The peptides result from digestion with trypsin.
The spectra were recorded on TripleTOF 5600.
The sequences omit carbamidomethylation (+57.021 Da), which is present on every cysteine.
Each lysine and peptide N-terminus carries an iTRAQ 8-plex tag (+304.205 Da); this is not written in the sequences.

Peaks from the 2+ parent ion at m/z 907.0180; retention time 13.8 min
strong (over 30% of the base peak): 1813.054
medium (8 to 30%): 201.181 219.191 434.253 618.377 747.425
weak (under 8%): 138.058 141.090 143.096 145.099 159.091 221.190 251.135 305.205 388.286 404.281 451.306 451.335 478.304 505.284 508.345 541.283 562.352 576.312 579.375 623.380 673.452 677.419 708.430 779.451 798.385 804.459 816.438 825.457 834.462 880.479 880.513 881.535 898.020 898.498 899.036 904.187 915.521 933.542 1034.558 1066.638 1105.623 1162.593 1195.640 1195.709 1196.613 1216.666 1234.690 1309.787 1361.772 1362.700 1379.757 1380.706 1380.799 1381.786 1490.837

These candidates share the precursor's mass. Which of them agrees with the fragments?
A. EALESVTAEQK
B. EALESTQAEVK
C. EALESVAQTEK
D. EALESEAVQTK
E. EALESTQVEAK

A
Compare the matched b and y ions: 14 for A, 8 for B, 9 for C, 8 for D and 8 for E.

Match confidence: 99%
Matched peaks: 579.375 y2, 708.430 y3, 779.451 y4, 880.513 y5, 1195.640 y8, 1379.757 y10, 434.253 b1, 505.284 b2, 618.377 b3, 747.425 b4, 834.462 b5, 1034.558 b7, 1105.623 b8, 1362.700 b10, 562.352 y2-17, 1361.772 y10-18, 816.438 b5-18, 915.521 b6-18, 898.020 prec-18^2, 898.498 prec-17^2